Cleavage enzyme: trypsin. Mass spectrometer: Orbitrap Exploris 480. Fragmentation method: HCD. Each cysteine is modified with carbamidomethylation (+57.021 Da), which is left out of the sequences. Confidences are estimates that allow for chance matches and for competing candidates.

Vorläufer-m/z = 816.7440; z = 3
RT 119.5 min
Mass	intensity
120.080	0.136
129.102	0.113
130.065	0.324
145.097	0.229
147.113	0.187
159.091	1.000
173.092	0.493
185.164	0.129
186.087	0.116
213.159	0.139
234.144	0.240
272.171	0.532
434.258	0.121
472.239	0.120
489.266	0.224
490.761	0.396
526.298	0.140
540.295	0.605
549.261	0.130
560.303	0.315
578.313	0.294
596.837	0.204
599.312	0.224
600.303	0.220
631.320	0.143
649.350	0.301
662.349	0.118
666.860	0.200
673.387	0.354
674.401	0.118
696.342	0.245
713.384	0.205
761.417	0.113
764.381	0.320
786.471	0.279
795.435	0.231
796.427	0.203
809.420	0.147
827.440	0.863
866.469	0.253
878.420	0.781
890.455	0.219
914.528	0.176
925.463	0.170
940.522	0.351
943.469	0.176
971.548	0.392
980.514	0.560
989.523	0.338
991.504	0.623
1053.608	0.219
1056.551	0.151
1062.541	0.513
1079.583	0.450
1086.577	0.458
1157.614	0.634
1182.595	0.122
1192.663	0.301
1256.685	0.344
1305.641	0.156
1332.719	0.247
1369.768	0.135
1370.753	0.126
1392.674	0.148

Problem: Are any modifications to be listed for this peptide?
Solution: The answer is no.

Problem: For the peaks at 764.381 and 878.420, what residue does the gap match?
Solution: The gap equals 114.039 and corresponds to asparagine (N), which has a residue mass of 114.043.

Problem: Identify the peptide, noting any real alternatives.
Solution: TAVEAQLTELSGWALNDAGSSISK (very high, 99%)

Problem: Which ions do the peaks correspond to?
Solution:
mz,ion
147.113,y1
234.144,y2
434.258,y4
578.313,y6
649.350,y7
764.381,y8
878.420,y9
991.504,y10
1062.541,y11
1305.641,y13
1392.674,y14
173.092,b2
472.239,b5
600.303,b6
713.384,b7
943.469,b9
1056.551,b10
129.102,y1-H2O
560.303,y6-H2O
925.463,b9-H2O
1182.595,b12-H2O
145.097,a2
159.091,immonium W
Probably mixed in: IRDVDPVANVLVADGGAILADVQK, 3+, precursor 816.79. Ions: y4 489.266, b5 599.312, y6 673.387, y7 786.471, b7 795.435, b8 866.469, y9 914.528, y10 971.548, b9 980.514, b10 1079.583, y11 1086.577, y12 1157.614, b11 1192.663, y13 1256.685, y14 1369.768